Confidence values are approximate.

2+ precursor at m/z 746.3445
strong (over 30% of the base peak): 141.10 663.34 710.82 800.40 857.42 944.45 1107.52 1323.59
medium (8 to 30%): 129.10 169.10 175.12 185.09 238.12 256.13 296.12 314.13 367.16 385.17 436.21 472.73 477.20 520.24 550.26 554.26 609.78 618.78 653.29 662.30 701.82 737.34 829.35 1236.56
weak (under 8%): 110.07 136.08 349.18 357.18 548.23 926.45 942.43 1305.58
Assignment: APSEYSGHLNSSSR
Conf.: 0.99
PTMs: none | Formula: C61H94N20O24 | Calculated monoisotopic mass: 1490.6750 Da | Intensity explained: 99% | Backbone bonds with an ion: 12 of 13 | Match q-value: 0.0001 | Protein: Isoform 4 of Leucine-rich repeat flightless-interacting protein 1 (LRRFIP1, Q32MZ4-4)
Fragment assignments:
110.07: immonium H
136.08: immonium Y
141.10: a2+
169.10: b2+
175.12: y1+
185.09: PS internal
238.12: b3-H2O+
256.13: b3+
296.12: PSE-H2O internal
314.13: PSE internal
349.18: y3+
357.18: a4+
367.16: b4-H2O+
385.17: b4+
436.21: y4+
472.73: y9++
477.20: PSEY internal
520.24: a5+
548.23: b5+
550.26: y5+
554.26: y10++
609.78: y11-H2O++
618.78: y11++
653.29: y12-H2O++
662.30: y12++
663.34: y6+
701.82: y13-H2O++
710.82: y13++
737.34: precursor-H2O++
800.40: y7+
829.35: b8+
857.42: y8+
926.45: y9-H2O+
942.43: b9+
944.45: y9+
1107.52: y10+
1236.56: y11+
1305.58: y12-H2O+
1323.59: y12+

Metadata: Species: Homo sapiens. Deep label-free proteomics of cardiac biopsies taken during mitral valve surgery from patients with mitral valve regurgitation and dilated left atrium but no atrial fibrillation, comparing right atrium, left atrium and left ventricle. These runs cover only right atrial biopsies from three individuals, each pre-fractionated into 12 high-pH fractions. Sample conditions: material: right atrium biopsy; clinical group: mitral valve regurgitation; fraction: 10. Proteolysis was carried out with trypsin. Note that the data were acquired on Q Exactive with HCD fragmentation.